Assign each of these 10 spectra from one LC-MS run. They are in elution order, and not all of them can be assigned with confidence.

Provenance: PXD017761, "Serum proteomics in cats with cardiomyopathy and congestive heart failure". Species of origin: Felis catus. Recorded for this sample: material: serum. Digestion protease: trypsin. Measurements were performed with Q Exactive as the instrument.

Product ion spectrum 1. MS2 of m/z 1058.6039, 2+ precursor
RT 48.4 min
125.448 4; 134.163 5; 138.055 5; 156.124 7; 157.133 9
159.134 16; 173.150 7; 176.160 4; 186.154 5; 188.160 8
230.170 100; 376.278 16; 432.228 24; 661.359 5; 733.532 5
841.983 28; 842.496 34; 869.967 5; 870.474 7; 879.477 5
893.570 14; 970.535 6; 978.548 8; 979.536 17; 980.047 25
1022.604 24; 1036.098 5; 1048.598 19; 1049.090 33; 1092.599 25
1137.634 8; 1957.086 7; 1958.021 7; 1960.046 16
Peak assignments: cleaved tag (230.170) | precursor-NH3++ (1049.090) | y8++ (841.983) | b6 (1092.599) | b2 (432.228) | y4 (1022.604) | precursor-H2O++ (1048.598) | y1 (376.278) | y3 (893.570) | y5 (1137.634) | b9++ isotope (870.474) | b9++ (869.967) | y2 (733.532)
Proposed sequence: (tmt)-SDTSK(tmt)DEC(cam)K(tmt)K(tmt) with an M+2 precursor
Match probability: 0.99
Alternative assignments: none close
Calculated mass: 2113.1860 Da
Protein: Serotransferrin (TF, A0ABI7XZV6)

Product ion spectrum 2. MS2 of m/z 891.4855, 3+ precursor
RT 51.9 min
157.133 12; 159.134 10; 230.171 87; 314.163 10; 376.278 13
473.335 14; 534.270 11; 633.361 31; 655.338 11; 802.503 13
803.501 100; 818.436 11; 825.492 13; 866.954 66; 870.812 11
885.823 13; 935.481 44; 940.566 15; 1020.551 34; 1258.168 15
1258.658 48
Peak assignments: b3 (803.501) | cleaved tag (230.171) | y11++ (866.954) | y12++ (935.481) | b12++ (1020.551) | y3 (633.361) | b4 (940.566) | y2 (473.335) | y1 (376.278) | precursor-NH3+++ (885.823) | y10++ (818.436)
Proposed sequence: (tmt)-K(tmt)TDHPPGPK(tmt)PC(cam)DC(cam)PK(tmt) plus a sodium ion in place of a proton (+21.982 Da), site not determined
Match probability: 0.40
Alternative assignments: none close

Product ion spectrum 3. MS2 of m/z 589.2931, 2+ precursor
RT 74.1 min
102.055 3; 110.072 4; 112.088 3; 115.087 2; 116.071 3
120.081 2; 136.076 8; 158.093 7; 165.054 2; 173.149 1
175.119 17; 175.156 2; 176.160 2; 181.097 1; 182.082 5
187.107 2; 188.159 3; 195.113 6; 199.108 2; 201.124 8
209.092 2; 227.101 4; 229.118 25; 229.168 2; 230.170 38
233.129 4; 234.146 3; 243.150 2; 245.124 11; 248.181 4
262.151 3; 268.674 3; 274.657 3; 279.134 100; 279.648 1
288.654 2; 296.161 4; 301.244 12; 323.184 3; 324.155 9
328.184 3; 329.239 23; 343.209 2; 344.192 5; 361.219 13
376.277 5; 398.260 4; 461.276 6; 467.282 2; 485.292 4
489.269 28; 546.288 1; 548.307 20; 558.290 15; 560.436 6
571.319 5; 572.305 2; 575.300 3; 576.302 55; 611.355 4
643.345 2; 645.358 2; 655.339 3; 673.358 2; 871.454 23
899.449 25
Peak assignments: y2 (279.134) | b3 (576.302) | cleaved tag (230.170) | b2 (489.269) | b6 (899.449) | b1 (329.239) | a6 (871.454) | a3 (548.307) | b3-H2O (558.290) | a1 (301.244) | internal-PPE (324.155) | imm Y (136.076) | internal-PP (195.113) | a2 (461.276) | y1 (182.082) | internal-PE (227.101) | imm E (102.055) | b4-H2O (655.339) | b4 (673.358) | a4 (645.358) | internal-PE-CO (199.108) | internal-PE-H2O (209.092)
Proposed sequence: (tmt)-VC(cam)SPPEPY
Match probability: 0.98
Alternative assignments: none close
Calculated mass: 1176.5688 Da
Protein: Alpha-2-macroglobulin (A2M, A0ABI7YCN6)

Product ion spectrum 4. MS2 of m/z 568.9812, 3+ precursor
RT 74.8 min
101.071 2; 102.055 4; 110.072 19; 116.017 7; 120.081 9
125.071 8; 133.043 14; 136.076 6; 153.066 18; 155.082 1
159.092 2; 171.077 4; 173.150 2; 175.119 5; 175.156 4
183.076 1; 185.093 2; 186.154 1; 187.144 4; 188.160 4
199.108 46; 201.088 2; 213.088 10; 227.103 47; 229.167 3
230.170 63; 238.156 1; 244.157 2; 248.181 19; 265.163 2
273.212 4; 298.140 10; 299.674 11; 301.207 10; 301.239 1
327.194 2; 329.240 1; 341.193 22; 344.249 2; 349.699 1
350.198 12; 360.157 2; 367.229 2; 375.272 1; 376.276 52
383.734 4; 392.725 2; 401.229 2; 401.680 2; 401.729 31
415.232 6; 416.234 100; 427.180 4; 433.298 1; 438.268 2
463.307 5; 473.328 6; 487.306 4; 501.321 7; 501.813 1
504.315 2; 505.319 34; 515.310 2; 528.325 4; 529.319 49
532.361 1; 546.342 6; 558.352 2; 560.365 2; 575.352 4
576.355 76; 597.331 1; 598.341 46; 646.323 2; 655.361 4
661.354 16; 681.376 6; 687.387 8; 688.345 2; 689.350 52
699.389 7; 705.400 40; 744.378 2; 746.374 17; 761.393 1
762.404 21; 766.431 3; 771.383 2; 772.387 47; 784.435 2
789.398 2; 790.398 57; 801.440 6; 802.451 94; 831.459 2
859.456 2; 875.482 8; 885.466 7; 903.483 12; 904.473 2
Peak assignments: b2 (416.234) | y5 (802.451) | y3 (576.355) | cleaved tag (230.170) | b5 (790.398) | b4 (689.350) | y1 (376.276) | b3 (529.319) | internal-PE (227.103) | b5-H2O (772.387) | internal-PE-CO (199.108) | y4 (705.400) | y2 (505.319) | y5++ (401.729) | a5 (762.404) | a4 (661.354) | imm C(cam) (133.043) | b6 (903.483) | internal-PEA (298.140) | b1 (301.207) | y4-H2O (687.387) | a6 (875.482) | a3 (501.321) | b6-H2O (885.466) | imm E (102.055) | a1 (273.212) | y2-H2O (487.306) | internal-PEAE (427.180) | y5-H2O (784.435) | y5-H2O++ (392.725) | y2-H2O++ (244.157) | internal-EA (201.088) | internal-EA-H2O (183.076)
Proposed sequence: (tmt)-ADLC(cam)TLPEAEK(tmt)
Match probability: 0.99
Alternative assignments: none close
Calculated mass: 1703.9170 Da
Protein: Albumin (ALB, P49064)

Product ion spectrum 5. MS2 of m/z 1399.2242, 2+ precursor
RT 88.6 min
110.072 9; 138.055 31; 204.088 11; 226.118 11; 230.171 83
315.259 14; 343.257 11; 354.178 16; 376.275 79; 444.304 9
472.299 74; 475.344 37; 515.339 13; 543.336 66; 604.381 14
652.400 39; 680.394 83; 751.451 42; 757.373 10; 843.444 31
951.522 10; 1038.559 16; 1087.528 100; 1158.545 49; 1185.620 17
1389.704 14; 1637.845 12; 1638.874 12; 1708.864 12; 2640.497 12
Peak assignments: b7 (1087.528) | b4 (680.394) | cleaved tag (230.171) | y1 (376.275) | b2 (472.299) | b3 (543.336) | b8 (1158.545) | y4 (751.451) | y2 (475.344) | b5 (843.444) | y8 (1185.620) | y7 (1038.559) | internal-PQQ (354.178) | a1 (315.259) | precursor-NH3++ (1389.704) | y3 (604.381) | a3 (515.339) | y12 (1637.845) | b1 (343.257) | internal-PQ (226.118) | y6 (951.522) | a2 (444.304) | imm H (110.072)
Proposed sequence: (tmt)-IEAHYEDAPQQVFSAEFEVK(tmt) with an M+2 precursor
Match probability: 0.99
Alternative assignments: none close
Calculated mass: 2794.4220 Da
Protein: Complement C3 (C3, A0ABI8ASK7)

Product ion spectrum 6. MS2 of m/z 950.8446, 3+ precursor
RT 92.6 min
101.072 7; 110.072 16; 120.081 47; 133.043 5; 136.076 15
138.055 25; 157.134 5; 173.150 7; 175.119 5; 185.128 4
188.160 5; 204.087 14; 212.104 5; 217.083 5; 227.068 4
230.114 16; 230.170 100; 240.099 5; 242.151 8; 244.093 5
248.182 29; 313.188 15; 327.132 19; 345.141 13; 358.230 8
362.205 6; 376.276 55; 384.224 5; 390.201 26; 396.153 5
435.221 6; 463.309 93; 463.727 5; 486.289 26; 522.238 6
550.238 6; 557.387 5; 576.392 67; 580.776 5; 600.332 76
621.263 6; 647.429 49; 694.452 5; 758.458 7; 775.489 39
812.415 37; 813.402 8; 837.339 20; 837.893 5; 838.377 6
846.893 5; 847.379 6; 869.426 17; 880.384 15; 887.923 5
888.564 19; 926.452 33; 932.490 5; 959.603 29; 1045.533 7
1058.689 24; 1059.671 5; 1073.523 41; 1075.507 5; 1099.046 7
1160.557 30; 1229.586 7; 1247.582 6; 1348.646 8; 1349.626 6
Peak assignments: cleaved tag (230.170) | y2 (463.309) | b3 (600.332) | y3 (576.392) | y1 (376.276) | y4 (647.429) | imm F (120.081) | b8 (1073.523) | y5 (775.489) | b5 (812.415) | b7 (926.452) | b9 (1160.557) | y7 (959.603) | b2 (486.289) | y8 (1058.689) | internal-NPN(deam) (327.132) | y6 (888.564) | b6 (869.426) | internal-TQ (230.114) | internal-ALQ (313.188) | internal-TQD (345.141) | internal-LQ (242.151) | b11 (1348.646) | b1 (358.230) | a8 (1045.533) | imm Q (101.072) | y5-NH3 (758.458) | b10-H2O (1229.586) | b10 (1247.582) | internal-NP (212.104) | internal-DT (217.083) | internal-ALQA (384.224) | internal-QD (244.093) | internal-AL-CO (157.134) | internal-AL (185.128)
Proposed sequence: (tmt)-QQNPN(deam)GGFSSTQDTVVALQALSK(tmt) with an M+1 precursor
Match probability: 0.90
Alternative assignments: none close
Calculated mass: 2848.4972 Da
Protein: Pregnancy zone protein-like (PZP, A0ABI7YCX2)

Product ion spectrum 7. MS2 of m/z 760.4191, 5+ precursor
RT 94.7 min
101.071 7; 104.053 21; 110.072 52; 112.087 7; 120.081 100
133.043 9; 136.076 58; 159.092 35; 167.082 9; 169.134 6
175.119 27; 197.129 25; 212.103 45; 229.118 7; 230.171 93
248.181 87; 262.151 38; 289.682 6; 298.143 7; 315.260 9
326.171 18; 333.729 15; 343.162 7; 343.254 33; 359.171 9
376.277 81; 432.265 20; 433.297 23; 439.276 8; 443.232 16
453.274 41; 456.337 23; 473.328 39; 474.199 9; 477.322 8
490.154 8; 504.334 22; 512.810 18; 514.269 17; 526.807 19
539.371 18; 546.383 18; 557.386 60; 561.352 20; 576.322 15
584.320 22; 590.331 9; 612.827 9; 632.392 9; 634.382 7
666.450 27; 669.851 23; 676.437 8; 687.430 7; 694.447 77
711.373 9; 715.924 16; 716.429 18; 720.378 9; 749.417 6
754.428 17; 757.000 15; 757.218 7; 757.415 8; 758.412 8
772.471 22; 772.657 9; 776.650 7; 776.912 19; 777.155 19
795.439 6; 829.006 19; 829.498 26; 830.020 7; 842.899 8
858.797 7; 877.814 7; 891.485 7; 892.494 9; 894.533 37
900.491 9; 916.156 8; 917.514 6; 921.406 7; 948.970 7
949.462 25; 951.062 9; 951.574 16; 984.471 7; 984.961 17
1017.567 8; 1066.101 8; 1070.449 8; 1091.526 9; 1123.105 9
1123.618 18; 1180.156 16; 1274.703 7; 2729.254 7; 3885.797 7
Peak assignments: nothing assigned
Proposed sequence: unknown

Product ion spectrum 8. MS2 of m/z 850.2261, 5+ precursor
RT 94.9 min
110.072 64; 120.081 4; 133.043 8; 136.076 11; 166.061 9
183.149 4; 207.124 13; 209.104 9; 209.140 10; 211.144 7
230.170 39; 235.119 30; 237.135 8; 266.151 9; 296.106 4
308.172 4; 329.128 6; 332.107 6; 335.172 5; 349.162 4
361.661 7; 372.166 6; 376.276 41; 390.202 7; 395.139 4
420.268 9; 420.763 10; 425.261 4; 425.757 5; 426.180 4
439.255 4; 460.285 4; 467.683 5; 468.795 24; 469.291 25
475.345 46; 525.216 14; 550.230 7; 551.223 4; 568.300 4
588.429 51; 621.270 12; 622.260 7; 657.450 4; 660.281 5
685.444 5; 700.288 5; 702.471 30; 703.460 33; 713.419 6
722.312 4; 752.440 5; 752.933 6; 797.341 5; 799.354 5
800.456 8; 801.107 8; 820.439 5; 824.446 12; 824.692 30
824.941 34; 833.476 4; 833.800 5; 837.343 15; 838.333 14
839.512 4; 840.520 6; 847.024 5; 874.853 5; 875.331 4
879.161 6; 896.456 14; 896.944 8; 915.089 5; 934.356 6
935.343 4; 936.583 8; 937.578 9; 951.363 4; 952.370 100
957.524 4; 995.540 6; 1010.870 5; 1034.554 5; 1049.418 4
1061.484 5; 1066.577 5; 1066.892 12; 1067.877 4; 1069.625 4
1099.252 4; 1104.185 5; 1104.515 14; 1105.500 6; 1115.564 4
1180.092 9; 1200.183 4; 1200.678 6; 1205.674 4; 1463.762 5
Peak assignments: b6 (952.370) | imm H (110.072) | y3 (588.429) | y2 (475.345) | y1 (376.276) | cleaved tag (230.170) | y4 (703.460) | internal-PH (235.119) | y6++ (469.291) | b5 (837.343) | b24+++ isotope (1104.515) | internal-PH-CO (207.124) | y23+++ (1066.892) | b3 (621.270) | imm Y (136.076) | y5++ (420.763) | internal-HV-CO (209.140) | y6 (937.578) | internal-PPA (266.151) | internal-AH (209.104) | internal-HV (237.135) | imm C(cam) (133.043) | b2 (550.230) | b1 (390.202) | internal-PL (211.144) | y16++ (1200.678) | b6-H2O (934.356) | internal-TDD (332.107) | internal-YAH (372.166) | internal-PAC(cam) (329.128) | y5 (840.520) | y11++ (752.933) | y14+++ (713.419) | y17+++ (833.800) | b13++ (874.853) | y21+++ (1010.870) | b24+++ (1104.185) | internal-PAC(cam)YAH (700.288) | internal-PPAC(cam)YA (660.281) | y22+++ (1034.554) | b19+++ (915.089) | y4-H2O (685.444) | b7 (1049.418) | b4 (722.312) | internal-AC(cam)Y (395.139) | internal-AHV (308.172) | y24+++ (1099.252) | imm F (120.081) | internal-PL-CO (183.149) | internal-PPAC(cam) (426.180) | y14++ (1069.625) | internal-PLVEE (568.300) | y20+++ (957.524) | internal-PLVE (439.255)
Proposed sequence: (tmt)-C(cam)C(cam)ATDDPPAC(cam)YAHVFDEFK(tmt)PLVEEPHN(deam)LVK(tmt)
Match probability: 0.55
Alternative assignments: (tmt)-C(cam)C(cam)ATDDPPAC(cam)YAHVFDEFK(tmt)PLVEEPHNLVK(tmt) with an M+1 precursor, probability 0.35
Either deamidation, or the instrument picked a heavier isotope.
Protein: Albumin (ALB, P49064)

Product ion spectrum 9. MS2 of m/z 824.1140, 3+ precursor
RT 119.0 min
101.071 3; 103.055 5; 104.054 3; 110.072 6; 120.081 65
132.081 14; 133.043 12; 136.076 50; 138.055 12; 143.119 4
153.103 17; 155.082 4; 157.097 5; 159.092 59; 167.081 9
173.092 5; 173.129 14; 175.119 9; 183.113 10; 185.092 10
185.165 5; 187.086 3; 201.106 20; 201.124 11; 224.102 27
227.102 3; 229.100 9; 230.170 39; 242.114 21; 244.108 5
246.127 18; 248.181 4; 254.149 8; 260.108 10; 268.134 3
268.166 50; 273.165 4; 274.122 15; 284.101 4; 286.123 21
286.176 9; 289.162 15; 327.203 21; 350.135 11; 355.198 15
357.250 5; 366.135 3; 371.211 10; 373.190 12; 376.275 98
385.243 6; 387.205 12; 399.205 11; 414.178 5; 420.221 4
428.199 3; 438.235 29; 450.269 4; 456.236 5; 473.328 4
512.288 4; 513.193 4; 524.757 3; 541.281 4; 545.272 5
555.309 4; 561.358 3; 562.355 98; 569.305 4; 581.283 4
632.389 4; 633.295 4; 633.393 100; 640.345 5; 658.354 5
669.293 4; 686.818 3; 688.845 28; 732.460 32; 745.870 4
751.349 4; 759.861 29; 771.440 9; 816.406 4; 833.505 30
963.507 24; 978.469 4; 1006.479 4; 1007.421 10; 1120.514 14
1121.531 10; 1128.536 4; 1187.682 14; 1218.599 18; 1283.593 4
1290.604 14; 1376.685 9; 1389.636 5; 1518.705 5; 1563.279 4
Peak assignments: y3 (633.393) | y1 (376.275) | y2 (562.355) | imm F (120.081) | imm W (159.092) | imm Y (136.076) | b3-H2O (268.166) | cleaved tag (230.170) | y4 (732.460) | y5 (833.505) | internal-PSG-H2O (224.102) | internal-PSG (242.114) | internal-C(cam)L-CO (246.127) | internal-C(cam)L (274.122) | internal-PSGL (355.198) | internal-IS-CO (173.129) | y9 (1187.682) | imm C(cam) (133.043) | internal-LVC(cam) (373.190) | internal-C(cam)LI (387.205) | internal-SDF (350.135) | internal-IS (201.124) | internal-VC(cam) (260.108) | internal-PS (185.092) | internal-IS-H2O (183.113) | internal-PS-H2O (167.081) | b7 (771.440) | b3 (286.176) | b4 (385.243) | b5 (545.272) | b6-H2O (640.345) | internal-PS-CO (157.097) | b6 (658.354) | a4 (357.250) | b2 (173.092) | b2-H2O (155.082) | y2-NH3++ (273.165) | internal-SDFY (513.193) | internal-PSGLTV (555.309)
Proposed sequence: ATLVC(cam)LISDFYPSGLTVAWK(tmt)
Match probability: 0.99
Alternative assignments: none close
Calculated mass: 2469.3181 Da

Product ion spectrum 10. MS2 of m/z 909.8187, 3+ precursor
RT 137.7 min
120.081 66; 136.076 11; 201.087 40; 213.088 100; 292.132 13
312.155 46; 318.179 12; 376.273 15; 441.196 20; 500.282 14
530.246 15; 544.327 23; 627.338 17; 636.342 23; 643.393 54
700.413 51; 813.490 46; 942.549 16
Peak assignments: internal-PD (213.088) | imm F (120.081) | b4 (643.393) | b5 (700.413) | b6 (813.490) | internal-PDV (312.155) | y2-H2O (201.087) | b3 (544.327) | internal-PDVE (441.196) | b7 (942.549) | y5 (530.246) | internal-GFL (318.179)
Proposed sequence: (tmt)-NSLVGIEGANSIFSGFLLFPDVEA with an M+2 precursor
Match probability: 0.90
Alternative assignments: none close
Calculated mass: 2724.4213 Da
Protein: Adiponectin A (ADIA, A0A3B0IPC1)